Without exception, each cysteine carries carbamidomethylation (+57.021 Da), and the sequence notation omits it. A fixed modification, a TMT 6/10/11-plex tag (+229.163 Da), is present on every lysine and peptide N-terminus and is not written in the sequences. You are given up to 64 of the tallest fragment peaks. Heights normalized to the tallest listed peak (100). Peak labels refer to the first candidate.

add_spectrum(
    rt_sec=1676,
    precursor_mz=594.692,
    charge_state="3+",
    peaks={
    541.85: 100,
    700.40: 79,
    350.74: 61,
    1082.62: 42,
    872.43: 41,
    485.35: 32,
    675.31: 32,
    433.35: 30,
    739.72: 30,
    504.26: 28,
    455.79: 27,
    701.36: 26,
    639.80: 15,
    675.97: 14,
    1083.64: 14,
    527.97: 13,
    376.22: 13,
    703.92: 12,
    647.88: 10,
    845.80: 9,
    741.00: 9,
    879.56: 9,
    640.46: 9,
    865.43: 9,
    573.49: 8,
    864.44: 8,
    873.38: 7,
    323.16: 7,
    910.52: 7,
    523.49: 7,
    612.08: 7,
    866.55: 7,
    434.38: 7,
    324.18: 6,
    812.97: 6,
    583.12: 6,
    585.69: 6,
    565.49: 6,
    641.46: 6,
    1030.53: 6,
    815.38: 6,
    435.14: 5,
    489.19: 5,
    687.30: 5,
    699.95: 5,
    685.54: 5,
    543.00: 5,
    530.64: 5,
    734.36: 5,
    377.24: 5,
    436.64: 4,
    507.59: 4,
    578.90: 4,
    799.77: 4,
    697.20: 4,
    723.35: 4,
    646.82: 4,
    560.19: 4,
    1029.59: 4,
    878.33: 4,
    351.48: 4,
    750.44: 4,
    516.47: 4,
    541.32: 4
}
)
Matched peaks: y1 +K 376.22, y2 +G 433.35, y3 +A 504.26, y5 +PV 700.40, y5 2+ 350.74, y7 +PL 910.52, y7 2+ 455.79, b5 687.30, b7 +GQ 872.43, b8 2+ +P 485.35, b9 +L 1082.62, b9 2+ 541.85, b11 2+ +PV 639.80, b12 2+ +A 675.31, b13 2+ +G 703.92, y1 13C 377.24, y2 13C 434.38, y5 13C 701.36, b7 13C 873.38, b9 13C 1083.64
Candidate peptides:
#1 ADIASGQPLPVAGK - 0.99
Formula: C74[13C]8H138N18[15N]2O23
Theoretical neutral mass: 1781.0453 Da
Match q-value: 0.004
Taxon: Escherichia coli
Neutral mass: 1781.054 Da
Peptide ends: one end was not made by the enzyme
Residues whose order the peaks leave open: A1-S5, G6-Q7, P10-V11

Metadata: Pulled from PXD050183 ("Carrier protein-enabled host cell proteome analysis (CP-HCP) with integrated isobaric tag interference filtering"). The sample analysed here came from Escherichia coli. Experimental condition: strain: DH5-alpha; material: cell lysate digest; medium: LB broth. Digest: trypsin. For these measurements the instrument was Orbitrap Fusion and fragmentation was done by CID. Fragment tolerance: 0.5 m/z.